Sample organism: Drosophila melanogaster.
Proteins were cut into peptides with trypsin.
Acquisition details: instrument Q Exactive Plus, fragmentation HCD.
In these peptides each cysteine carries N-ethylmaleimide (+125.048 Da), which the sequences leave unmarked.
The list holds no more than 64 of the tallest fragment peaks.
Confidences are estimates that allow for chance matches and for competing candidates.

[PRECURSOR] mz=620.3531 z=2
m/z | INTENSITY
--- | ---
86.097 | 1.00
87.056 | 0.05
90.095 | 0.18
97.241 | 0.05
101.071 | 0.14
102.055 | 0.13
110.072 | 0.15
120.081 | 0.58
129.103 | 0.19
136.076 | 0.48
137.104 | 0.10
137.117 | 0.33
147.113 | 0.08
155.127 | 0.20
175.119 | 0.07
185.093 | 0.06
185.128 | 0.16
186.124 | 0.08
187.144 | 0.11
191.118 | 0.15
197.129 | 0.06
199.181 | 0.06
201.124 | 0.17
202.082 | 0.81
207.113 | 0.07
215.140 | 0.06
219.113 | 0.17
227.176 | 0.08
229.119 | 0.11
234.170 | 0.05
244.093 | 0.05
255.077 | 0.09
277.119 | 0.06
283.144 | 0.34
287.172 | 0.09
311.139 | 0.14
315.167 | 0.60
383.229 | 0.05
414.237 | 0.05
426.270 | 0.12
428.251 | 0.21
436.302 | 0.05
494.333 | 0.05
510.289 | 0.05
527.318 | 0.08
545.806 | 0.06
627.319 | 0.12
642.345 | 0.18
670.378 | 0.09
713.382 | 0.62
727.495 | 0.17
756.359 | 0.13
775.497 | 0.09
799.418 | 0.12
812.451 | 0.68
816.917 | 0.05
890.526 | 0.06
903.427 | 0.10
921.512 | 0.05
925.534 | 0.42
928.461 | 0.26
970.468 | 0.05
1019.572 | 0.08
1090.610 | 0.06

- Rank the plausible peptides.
  SNILVATDVAAR(+10.01)
P(correct): 0.99

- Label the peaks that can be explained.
  immonium L/I: 86.097
b2: 202.082
y8: 812.451
y7: 713.382
b3: 315.167
y9: 925.534
b4: 428.251
y6: 642.345
y1: 185.128
y4: 426.270
a3: 287.172
internal-IL: 227.176
b5: 527.318
internal-IL-CO: 199.181
b5-NH3: 510.289
immonium N: 87.056

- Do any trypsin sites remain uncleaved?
  Zero.